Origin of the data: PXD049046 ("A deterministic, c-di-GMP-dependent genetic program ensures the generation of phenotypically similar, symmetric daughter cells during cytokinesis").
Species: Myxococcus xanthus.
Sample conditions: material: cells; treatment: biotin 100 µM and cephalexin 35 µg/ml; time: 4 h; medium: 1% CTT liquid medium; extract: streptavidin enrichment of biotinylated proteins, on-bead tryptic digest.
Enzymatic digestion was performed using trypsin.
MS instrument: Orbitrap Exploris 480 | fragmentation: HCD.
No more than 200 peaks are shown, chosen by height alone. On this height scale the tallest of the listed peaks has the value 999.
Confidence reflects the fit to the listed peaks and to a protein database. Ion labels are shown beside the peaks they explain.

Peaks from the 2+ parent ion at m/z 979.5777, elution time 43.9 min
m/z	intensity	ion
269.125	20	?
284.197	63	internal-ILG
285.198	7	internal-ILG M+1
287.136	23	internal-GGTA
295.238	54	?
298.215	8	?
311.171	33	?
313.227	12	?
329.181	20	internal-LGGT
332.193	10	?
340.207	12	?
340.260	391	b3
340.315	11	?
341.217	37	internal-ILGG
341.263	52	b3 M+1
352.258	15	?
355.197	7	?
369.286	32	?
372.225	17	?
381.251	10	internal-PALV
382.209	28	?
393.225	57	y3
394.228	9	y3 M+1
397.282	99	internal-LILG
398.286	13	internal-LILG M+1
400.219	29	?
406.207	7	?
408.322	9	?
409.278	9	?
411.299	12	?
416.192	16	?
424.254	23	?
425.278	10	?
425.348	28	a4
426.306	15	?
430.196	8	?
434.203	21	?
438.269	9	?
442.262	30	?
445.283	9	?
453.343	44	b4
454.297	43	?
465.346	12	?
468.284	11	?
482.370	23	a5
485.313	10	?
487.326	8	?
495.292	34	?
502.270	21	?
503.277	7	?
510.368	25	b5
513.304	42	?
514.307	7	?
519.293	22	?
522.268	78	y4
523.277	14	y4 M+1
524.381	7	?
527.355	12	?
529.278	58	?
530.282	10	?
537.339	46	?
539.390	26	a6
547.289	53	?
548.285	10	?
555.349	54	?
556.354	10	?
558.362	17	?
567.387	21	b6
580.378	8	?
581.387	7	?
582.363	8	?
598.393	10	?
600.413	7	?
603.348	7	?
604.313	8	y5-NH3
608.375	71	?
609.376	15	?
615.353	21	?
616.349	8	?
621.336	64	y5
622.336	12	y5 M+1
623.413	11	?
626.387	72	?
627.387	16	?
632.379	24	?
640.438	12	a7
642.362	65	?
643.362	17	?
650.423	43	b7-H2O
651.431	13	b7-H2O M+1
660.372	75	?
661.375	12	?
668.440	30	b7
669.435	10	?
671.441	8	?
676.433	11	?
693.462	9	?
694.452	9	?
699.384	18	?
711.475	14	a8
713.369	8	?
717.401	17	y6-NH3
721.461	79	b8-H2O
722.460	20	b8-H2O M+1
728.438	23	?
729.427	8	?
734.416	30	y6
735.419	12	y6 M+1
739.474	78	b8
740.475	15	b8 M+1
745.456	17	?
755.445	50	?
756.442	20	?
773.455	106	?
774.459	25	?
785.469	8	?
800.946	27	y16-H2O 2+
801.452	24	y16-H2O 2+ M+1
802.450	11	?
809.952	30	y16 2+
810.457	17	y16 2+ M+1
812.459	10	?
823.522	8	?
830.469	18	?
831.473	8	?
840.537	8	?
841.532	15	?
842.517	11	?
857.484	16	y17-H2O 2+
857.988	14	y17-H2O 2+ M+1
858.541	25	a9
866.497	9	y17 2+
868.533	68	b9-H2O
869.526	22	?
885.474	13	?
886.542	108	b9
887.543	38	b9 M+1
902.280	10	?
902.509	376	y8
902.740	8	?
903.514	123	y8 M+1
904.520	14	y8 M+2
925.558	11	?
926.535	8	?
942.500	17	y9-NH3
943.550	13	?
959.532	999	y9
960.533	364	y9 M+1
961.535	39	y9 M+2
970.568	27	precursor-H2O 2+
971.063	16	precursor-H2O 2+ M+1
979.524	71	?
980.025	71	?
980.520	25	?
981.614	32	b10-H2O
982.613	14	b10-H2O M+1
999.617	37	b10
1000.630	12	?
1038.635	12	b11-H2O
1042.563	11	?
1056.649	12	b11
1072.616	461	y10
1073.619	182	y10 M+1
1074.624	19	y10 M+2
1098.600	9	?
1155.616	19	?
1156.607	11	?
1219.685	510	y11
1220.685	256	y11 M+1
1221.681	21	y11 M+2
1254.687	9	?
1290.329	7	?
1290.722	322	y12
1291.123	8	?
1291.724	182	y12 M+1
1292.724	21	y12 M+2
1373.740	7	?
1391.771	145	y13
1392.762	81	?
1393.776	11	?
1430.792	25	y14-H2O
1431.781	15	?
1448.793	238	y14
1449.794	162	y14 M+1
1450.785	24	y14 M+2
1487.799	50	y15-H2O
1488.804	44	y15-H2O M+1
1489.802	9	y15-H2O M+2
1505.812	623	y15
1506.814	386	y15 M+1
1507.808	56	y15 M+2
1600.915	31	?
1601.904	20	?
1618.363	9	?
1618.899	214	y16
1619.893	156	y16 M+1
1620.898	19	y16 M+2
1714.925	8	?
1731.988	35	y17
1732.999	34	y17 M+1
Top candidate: ILILGGTAFLGPALVEFAR
Confidence in the match: 0.99
Modifications: none
Chemical formula: C94H152N22O23
Monoisotopic mass: 1957.1401 Da
Intensity explained: 78%
Backbone bonds with an ion: 14 of 18
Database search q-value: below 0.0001
Observed mass: 1957.141 Da
Order taken from the database: P12-A13, F17-R19